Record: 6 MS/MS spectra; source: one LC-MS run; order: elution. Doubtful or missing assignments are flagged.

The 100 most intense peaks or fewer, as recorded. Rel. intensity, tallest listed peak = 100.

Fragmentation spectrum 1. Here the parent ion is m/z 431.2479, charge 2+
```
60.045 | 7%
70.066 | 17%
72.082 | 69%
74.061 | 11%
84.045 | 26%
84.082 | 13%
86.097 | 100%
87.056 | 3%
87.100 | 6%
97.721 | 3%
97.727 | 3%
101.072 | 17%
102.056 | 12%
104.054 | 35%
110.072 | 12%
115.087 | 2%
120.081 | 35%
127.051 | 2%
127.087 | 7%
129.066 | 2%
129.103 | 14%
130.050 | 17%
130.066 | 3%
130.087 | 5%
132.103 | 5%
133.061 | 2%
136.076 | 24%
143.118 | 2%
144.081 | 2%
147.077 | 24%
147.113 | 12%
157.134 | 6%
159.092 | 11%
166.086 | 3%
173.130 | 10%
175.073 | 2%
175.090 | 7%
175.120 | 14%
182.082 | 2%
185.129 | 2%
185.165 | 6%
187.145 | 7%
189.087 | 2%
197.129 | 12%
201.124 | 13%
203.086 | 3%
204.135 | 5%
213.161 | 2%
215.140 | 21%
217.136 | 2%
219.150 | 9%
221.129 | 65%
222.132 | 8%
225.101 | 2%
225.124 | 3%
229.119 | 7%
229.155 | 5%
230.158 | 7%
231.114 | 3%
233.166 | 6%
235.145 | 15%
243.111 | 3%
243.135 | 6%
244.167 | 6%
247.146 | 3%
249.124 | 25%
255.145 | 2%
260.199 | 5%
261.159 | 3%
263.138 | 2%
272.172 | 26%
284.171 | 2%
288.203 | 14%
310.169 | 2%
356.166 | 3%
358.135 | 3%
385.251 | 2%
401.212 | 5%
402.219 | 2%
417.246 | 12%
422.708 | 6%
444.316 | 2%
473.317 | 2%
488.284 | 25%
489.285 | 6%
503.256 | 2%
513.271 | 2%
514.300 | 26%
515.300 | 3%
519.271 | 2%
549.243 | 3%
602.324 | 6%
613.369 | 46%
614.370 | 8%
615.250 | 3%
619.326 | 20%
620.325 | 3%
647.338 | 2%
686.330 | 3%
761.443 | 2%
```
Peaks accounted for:
mz,ion
70.07,imm P
72.08,imm V
74.06,a1
84.05,imm E-H2O
86.10,imm L/I
87.10,imm L/I isotope
102.06,imm E
120.08,imm F
175.12,y1
197.13,int(VP)
215.14,int(EL-CO)
219.15,int(FV-CO)
221.13,a2
222.13,a2 isotope
225.12,int(EL-H2O)
231.11,b2-H2O
243.14,int(EL)
247.15,int(FV)
249.12,b2
288.20,y2
417.25,y3
514.30,y4
515.30,y4 isotope
613.37,y5
614.37,y5 isotope
Call: TFVPELR (moderate)

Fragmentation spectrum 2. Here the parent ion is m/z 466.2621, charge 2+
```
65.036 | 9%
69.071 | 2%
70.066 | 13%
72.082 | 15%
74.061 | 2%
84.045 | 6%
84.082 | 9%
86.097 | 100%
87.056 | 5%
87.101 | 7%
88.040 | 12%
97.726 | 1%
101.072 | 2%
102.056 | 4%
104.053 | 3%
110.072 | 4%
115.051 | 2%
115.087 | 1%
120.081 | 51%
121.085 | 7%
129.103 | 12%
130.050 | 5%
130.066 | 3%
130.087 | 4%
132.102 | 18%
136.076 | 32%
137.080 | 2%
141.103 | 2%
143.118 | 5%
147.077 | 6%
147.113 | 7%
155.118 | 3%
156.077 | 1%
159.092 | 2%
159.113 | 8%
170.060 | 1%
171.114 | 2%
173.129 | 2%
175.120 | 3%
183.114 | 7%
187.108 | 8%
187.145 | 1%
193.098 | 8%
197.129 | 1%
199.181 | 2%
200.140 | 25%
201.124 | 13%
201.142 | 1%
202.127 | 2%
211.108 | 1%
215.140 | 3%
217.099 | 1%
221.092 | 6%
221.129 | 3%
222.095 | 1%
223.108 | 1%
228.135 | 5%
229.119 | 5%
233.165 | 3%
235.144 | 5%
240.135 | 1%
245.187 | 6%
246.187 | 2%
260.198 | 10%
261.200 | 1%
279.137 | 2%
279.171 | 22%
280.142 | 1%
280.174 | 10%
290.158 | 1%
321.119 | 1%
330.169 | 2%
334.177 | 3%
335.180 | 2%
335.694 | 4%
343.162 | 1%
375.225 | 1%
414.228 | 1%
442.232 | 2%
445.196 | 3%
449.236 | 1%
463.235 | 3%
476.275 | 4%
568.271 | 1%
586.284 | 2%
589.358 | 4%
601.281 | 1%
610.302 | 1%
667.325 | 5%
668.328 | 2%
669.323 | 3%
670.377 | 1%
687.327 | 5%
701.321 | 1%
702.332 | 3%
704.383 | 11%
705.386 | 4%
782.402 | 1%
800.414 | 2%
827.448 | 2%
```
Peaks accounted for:
mz,ion
84.05,imm E-H2O
84.08,imm K-NH3
86.10,imm L/I
87.06,a1
87.10,imm L/I isotope
88.04,imm D
102.06,imm E
129.10,y1-H2O
130.09,y1-NH3
147.11,y1
200.14,a2
201.14,a2 isotope
211.11,b2-NH3
228.14,b2
260.20,y2
261.20,y2 isotope
330.17,int(ISE)
343.16,b3
445.20,int(DISE)
476.28,y4
589.36,y5
704.38,y6
705.39,y6 isotope
Call: NLDISELK (low); or NLDLTDLK (very low)

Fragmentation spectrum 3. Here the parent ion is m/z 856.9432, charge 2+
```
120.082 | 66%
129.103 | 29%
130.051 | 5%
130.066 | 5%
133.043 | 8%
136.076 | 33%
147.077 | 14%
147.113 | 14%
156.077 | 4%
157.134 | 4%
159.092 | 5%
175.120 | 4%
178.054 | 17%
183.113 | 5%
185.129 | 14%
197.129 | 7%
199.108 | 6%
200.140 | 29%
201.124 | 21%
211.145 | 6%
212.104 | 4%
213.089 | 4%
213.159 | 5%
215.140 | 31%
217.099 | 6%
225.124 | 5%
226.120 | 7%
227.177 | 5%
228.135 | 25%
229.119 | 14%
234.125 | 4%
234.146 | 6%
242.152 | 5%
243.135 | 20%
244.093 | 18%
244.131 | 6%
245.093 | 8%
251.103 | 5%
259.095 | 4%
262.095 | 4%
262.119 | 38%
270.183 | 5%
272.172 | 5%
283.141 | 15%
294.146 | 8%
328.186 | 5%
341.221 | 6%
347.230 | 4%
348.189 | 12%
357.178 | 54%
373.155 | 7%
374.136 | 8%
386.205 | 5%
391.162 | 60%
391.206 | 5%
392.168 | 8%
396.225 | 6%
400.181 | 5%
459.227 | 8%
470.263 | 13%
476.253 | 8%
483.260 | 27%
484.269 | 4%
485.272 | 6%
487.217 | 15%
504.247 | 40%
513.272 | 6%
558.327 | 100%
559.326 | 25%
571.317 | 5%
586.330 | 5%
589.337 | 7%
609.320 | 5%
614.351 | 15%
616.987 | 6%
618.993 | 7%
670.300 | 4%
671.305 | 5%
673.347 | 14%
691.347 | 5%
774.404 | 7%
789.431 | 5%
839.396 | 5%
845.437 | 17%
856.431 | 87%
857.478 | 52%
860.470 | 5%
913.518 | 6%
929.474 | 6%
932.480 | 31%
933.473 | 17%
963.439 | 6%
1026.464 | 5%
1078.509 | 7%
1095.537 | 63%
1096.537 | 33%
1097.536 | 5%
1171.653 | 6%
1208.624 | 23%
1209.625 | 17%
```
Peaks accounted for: -
Call: no peptide assigned

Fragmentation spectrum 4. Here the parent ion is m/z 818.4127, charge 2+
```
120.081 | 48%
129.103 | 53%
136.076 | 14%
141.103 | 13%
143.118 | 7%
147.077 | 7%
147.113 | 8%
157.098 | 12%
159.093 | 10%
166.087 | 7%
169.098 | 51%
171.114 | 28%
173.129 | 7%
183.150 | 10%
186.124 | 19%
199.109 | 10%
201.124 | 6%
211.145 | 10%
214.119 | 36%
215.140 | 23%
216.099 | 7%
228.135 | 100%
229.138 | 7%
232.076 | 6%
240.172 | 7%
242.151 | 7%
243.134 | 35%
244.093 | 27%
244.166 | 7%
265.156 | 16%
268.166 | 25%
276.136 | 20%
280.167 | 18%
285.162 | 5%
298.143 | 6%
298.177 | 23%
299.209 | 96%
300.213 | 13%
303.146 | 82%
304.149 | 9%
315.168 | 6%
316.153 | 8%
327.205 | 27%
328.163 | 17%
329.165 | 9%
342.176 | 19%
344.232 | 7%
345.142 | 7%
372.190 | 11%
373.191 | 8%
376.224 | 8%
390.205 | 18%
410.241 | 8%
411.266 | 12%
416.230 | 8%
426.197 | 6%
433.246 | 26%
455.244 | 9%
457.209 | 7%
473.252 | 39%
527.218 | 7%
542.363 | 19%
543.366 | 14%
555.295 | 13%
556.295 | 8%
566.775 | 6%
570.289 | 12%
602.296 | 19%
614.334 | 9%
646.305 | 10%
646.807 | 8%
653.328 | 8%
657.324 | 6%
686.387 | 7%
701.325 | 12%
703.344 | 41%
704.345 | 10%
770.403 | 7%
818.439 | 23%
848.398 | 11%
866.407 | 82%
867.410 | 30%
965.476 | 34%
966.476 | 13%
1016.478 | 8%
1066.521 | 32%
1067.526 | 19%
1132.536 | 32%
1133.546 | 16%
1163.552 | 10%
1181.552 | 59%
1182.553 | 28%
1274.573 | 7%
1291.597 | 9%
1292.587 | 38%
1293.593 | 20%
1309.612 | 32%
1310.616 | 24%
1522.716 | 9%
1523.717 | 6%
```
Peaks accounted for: -
Call: unknown

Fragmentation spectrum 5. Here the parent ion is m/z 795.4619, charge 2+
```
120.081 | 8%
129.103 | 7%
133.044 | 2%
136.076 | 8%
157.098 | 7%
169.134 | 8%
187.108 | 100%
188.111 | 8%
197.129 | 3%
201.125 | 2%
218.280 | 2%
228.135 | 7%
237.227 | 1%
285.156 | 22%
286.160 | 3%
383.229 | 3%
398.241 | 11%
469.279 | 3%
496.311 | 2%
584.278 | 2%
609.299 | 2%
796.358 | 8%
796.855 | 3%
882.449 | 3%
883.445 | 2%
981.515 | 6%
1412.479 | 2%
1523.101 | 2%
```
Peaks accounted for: -
Call: no reliable match

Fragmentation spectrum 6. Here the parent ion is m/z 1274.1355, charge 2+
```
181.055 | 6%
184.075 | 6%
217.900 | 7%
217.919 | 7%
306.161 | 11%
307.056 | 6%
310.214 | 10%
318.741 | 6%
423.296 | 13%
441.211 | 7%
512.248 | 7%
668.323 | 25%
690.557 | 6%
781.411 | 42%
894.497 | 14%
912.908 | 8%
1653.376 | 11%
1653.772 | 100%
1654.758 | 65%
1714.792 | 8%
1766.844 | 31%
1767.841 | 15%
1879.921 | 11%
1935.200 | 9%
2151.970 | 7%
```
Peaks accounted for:
mz,ion
306.16,y2
310.21,int(PVL)
423.30,int(PVLL)
668.32,b7
781.41,b8
894.50,b9
1653.77,y14
1766.84,y15
1767.84,y15 isotope
1879.92,y16
Call: GADDPVLLLPELC[Carbamidomethyl]FLTGLSDDMR (low)

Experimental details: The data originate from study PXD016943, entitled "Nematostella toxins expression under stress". The specimen is from Nematostella vectensis. Conditions of this sample: material: whole polyps (3 females pooled); strain: North Carolina population; treatment: control (20 °C, normal conditions). The digest was prepared with trypsin. Fragmentation: HCD; instrument: Q Exactive.